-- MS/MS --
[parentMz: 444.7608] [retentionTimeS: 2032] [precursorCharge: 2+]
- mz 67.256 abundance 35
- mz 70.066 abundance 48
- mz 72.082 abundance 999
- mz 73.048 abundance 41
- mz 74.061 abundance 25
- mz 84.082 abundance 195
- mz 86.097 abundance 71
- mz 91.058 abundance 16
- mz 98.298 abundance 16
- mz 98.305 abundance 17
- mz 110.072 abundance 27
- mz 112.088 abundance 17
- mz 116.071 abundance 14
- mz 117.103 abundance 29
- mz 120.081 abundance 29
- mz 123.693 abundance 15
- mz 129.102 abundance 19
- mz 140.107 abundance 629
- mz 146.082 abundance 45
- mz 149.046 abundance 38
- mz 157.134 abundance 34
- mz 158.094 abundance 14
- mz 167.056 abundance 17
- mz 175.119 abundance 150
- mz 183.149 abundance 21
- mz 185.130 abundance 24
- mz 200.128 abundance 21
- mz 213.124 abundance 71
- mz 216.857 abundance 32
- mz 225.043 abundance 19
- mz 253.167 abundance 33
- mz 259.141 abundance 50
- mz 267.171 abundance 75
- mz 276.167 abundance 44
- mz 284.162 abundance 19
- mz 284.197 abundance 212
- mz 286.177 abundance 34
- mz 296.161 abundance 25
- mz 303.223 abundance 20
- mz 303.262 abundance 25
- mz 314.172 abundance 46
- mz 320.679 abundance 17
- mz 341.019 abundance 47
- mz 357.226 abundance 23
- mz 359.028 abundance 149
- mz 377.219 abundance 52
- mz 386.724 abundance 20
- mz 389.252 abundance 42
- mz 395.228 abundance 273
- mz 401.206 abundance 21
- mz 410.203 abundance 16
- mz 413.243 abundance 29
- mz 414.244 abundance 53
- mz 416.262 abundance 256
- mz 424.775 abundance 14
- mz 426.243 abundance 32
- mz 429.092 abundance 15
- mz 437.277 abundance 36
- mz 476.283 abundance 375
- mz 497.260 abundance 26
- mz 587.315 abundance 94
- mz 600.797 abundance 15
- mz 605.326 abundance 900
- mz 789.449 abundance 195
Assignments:
| m/z | ion |
|---|---|
| 175.119 | y1 |
| 276.167 | y2 |
| 389.252 | y3 |
| 476.283 | y4 |
| 605.326 | y5 |
| 789.449 | y6 |
| 395.228 | y6²⁺ |
| 284.197 | b2 |
| 413.243 | b3 |
| 158.094 | y1-NH3 |
| 259.141 | y2-NH3 |
| 587.315 | y5-H2O |
| 267.171 | b2-NH3 |
| 286.177 | int. K(prop)E-CO |
| 296.161 | int. K(prop)E-H2O |
| 314.172 | int. K(prop)E |
| 401.206 | int. K(prop)ES |
| 72.082 | imm(V) |
| 74.061 | imm(T) |
| 86.097 | imm(L/I) |
| 112.088 | imm(R-NH3) |
Best candidate: VK(prop)ESITR
Match confidence: 90%
Precursor error: -0.7 ppm
Explained intensity: 61%
Bond coverage: 6 of 6
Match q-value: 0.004
Precursor neutral mass: 887.507 Da

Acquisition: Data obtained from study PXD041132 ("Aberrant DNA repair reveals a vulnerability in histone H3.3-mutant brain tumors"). The sample was prepared from Homo sapiens. Sample conditions: strain: U2OS; material: cells (histone gel bands from total extract). For digestion, trypsin was used. For these measurements the instrument was Q Exactive HF and fragmentation was done by HCD.